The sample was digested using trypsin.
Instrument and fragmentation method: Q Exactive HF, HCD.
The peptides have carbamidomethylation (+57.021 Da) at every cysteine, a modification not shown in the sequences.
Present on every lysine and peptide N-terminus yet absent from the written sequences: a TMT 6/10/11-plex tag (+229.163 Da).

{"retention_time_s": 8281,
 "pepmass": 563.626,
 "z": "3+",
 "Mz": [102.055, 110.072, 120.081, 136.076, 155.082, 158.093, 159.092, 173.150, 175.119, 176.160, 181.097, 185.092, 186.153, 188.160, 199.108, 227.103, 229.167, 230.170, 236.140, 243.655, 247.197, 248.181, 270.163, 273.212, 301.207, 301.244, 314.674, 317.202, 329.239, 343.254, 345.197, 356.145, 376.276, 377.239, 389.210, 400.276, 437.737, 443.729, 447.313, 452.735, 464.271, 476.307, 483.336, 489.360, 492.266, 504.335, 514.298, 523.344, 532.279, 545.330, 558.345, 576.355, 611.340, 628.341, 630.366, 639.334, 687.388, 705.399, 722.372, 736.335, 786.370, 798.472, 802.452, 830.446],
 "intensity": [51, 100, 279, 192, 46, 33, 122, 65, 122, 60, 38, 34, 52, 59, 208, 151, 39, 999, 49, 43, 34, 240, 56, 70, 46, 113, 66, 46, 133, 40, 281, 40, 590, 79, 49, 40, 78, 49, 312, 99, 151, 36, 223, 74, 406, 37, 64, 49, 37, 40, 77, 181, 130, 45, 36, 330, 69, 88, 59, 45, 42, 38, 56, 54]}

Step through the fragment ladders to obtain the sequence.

For precursor m/z 563.626 and charge 3+: neutral mass 1687.856 Da.

The y series goes from the C-terminus, and its starting value is water plus a proton (19.018):
y1 376.276: +357.258 = K(+229.16)
y2 447.313: +71.037 = A
y3 576.355: +129.042 = E
y4 705.399: +129.044 = E
y5 802.452: +97.053 = P
What is left from the last y ion to MH+: 886.41 = a gap of unknown composition

b ladder (N-terminus first), start = proton (1.007):
b1 345.197: +344.190 = D with the terminal +229.16
b2 492.266: +147.069 = F
b3 639.334: +147.068 = F
b4 786.370: +147.036 = M(+15.99)

From b 786.370, y 802.452 and the neutral mass: 101.05 = T

Calculated mass 1687.853 Da; matched peptide DFFM(+15.99)TPEEAK.

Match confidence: very strong
Ions assigned: 102.055 -> imm. E | 120.081 -> imm. F | 181.097 -> int. TP-H2O | 199.108 -> int. TP | 227.103 -> int. PE | 230.170 -> tag ion | 317.202 -> a1 | 345.197 -> b1 | 356.145 -> int. PEE | 376.276 -> y1 | 447.313 -> y2 | 464.271 -> a2 | 492.266 -> b2 | 558.345 -> y3-H2O | 576.355 -> y3 | 611.340 -> a3 | 639.334 -> b3 | 687.388 -> y4-H2O | 705.399 -> y4 | 722.372 -> b4-CH4SO | 786.370 -> b4 | 802.452 -> y5